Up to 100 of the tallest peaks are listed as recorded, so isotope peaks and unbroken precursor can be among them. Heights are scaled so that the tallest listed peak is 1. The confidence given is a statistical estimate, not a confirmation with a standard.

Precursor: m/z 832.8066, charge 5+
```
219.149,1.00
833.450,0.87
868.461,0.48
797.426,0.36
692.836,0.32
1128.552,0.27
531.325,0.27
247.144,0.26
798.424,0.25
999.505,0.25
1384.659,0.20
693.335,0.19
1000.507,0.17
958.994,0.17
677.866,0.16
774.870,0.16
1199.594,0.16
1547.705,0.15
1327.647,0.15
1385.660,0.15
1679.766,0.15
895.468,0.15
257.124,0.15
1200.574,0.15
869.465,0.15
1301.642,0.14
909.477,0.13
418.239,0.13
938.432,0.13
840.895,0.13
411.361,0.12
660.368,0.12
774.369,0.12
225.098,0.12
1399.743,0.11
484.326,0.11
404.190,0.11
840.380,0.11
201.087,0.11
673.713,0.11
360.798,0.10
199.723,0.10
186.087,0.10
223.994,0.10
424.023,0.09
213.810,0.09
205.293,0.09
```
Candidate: FVTTDPVSAHELHLLQQFFAAEMYGGAAEMAHELGVSR
ID confidence: good
Modifications: none; Mass error: +0.8 ppm; Explained intensity: 65%; Cleavages seen: 13 of 37; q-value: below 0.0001; Source protein: Exopolyphosphatase, putative (CT1713, Q8KBS0); Position in protein: 175-212; Taxon: Chlorobaculum tepidum; Neutral mass: 4158.997 Da; Stretches of unproven order: F1-V2, T3-Q17, F18-M23, G26-A27, G35-R38
Interpreted peaks: 219.149 = a(2), 868.461 = y(8), 797.426 = y(7), 692.836 = y(14)²⁺, 1128.552 = y(10), 531.325 = y(5), 247.144 = b(2), 798.424 = y(7)+i, 999.505 = y(9), 1384.659 = y(14), 693.335 = y(14)²⁺+i, 1000.507 = y(9)+i, 958.994 = b(17)²⁺, 774.870 = y(15)²⁺+i, 1199.594 = y(11), 1547.705 = y(15), 1327.647 = y(13), 1385.660 = y(14)+i, 257.124 = int. QQ, 869.465 = y(8)+i, 418.239 = y(4), 660.368 = y(6), 774.369 = y(15)²⁺, 404.190 = int. QQF, 201.087 = int. AE, 186.087 = int. GGA

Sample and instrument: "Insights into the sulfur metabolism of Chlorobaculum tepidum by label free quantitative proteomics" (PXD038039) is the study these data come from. Sample origin: Chlorobaculum tepidum TLS. Recorded for this sample: material: whole cell lysate; time: 20 hours post incubation. The enzyme used for digestion was trypsin. The peptide ions were fragmented by HCD.